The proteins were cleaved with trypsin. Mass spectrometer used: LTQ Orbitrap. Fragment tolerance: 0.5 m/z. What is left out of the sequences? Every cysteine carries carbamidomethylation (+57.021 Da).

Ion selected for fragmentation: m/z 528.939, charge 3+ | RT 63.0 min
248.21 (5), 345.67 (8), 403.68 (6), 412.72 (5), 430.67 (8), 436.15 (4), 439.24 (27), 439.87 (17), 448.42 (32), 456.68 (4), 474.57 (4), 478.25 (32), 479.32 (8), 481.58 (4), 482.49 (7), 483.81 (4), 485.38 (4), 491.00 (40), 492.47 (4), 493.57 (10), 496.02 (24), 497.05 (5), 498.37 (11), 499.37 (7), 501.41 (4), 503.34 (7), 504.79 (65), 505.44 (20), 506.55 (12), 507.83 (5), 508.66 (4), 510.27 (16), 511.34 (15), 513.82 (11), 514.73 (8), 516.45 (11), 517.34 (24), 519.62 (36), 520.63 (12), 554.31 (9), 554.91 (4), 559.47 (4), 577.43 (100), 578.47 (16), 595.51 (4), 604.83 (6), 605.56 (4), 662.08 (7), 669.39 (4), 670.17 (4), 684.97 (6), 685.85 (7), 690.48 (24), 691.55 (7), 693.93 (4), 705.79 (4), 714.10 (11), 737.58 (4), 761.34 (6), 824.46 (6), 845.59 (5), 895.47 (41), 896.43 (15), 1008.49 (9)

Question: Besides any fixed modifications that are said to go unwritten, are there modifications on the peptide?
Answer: No modification to report.

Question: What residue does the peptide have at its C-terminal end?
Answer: The residue is lysine (K).

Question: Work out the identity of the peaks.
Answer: 248.21 (y2), 478.25 (y4), 577.43 (y5), 690.48 (y6), 714.10 (y12++), 824.46 (b7), 412.72 (b7++), 895.47 (b8), 448.42 (b8++), 1008.49 (b9), 504.79 (b9++), 554.31 (b10++), 604.83 (b11++), 669.39 (b12++), 439.24 (b8-H2O++), 496.02 (b9-H2O++), 479.32 (y4 M+1), 578.47 (y5 M+1), 691.55 (y6 M+1), 896.43 (b8 M+1)

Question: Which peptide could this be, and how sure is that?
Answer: TGWHVDQAIVTETK
Chance of being right: 99%

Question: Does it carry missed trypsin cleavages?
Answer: The peptide contains none.